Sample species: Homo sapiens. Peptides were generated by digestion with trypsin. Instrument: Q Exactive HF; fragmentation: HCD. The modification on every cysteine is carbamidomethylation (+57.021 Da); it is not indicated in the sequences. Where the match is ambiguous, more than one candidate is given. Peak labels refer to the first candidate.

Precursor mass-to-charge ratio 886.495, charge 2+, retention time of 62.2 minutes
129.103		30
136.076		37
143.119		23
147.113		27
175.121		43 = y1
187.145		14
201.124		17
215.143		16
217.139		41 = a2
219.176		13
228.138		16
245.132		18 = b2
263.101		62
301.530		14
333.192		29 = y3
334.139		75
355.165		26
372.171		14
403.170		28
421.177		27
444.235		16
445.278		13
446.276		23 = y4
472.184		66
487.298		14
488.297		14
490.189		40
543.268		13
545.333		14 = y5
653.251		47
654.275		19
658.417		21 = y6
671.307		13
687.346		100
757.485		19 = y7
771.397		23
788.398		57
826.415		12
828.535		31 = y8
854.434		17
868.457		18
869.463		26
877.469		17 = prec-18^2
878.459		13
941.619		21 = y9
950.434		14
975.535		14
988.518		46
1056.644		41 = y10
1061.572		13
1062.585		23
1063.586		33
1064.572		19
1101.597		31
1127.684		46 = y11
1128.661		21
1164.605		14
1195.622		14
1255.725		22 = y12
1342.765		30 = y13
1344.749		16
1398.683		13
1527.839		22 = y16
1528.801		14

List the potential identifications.
MIGGASQADLAVLVISAR (0.99)